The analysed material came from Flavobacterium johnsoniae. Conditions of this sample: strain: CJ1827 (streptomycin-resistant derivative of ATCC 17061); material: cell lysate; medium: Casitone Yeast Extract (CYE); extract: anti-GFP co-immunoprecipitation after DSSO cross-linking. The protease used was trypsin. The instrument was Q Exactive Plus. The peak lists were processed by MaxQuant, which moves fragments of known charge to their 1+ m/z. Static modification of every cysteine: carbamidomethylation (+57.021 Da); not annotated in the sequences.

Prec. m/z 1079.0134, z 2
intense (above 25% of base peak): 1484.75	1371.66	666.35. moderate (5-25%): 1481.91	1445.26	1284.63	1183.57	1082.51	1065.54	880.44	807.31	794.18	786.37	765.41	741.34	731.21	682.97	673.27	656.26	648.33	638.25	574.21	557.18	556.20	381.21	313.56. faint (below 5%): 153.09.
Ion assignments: 381.21 [y3]; 666.35 [y6]; 765.41 [y7]; 880.44 [y8]; 1183.57 [y11]; 1284.63 [y12]; 1371.66 [y13]; 1484.75 [y14]; 574.21 [b6]; 673.27 [b7]; 786.37 [b8]; 648.33 [y6-H2O]; 556.20 [b6-H2O]; 557.18 [b6-NH3]; 656.26 [b7-NH3]
Possible identities: {"TDADGNVISTTTTDVPTSFSK": "fairly high, 90%"}
Mods: none
Chemical formula: C90H145N23O38
Monoisotopic mass: 2156.0121 Da
Precursor mass error: +0.1 ppm
Explained intensity: 80%
From protein: Porin (SAMN05444388_101124, A0A1M5FVJ1)
Protein's organism: Flavobacterium johnsoniae
Order taken from the database: T1-N6, P16-S18, F19-K21